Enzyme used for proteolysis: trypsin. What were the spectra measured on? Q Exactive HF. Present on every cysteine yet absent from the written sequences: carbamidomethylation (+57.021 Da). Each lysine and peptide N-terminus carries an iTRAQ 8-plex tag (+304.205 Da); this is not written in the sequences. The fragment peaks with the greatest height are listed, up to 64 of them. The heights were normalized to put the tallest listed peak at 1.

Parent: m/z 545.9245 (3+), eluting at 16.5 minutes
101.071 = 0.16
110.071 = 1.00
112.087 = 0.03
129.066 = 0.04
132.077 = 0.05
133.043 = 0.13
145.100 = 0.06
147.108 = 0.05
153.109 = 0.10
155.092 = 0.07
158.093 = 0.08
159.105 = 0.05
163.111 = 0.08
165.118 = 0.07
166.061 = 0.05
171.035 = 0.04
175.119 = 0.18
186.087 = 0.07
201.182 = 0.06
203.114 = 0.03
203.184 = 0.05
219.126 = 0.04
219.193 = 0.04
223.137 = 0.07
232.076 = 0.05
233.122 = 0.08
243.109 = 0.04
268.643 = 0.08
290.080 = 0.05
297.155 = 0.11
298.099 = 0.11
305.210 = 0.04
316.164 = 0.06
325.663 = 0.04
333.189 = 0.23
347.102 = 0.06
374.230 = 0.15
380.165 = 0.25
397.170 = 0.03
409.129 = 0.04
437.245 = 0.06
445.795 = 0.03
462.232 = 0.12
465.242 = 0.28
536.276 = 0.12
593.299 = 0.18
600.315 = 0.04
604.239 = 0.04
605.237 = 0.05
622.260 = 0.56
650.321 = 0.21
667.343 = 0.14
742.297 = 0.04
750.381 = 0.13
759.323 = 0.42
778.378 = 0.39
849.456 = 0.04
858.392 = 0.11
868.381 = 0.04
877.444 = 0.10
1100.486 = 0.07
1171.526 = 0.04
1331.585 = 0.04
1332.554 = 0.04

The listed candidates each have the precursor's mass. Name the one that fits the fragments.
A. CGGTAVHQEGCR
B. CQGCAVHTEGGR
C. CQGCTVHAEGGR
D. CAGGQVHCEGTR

The answer is D, CAGGQVHCEGTR.

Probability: 0.99
Fragment ions: 175.119 = y1 +R | 333.189 = y3 +GT | 462.232 = y4 +E | 622.260 = y5 +C | 759.323 = y6 +H | 380.165 = y6++ | 858.392 = y7 +V | 1100.486 = y10 +GGQ | 1171.526 = y11 +A | 465.242 = b1 +C | 536.276 = b2 +A | 593.299 = b3 +G | 650.321 = b4 +G | 778.378 = b5 +Q | 877.444 = b6 +V | 158.093 = y1-NH3 | 316.164 = y3-NH3 | 604.239 = y5-H2O | 605.237 = y5-NH3 | 742.297 = y6-NH3 | 437.245 = a1 | 750.381 = a5 | 849.456 = a6 | 129.066 = AG internal | 186.087 = GQ internal | 243.109 = GGQ internal | 290.080 = CE internal | 298.099 = HC internal | 347.102 = CEG internal | 101.071 = immonium Q | 110.071 = immonium H | 112.087 = immonium R-NH3 | 133.043 = immonium C(cam) | 305.210 = cleaved tag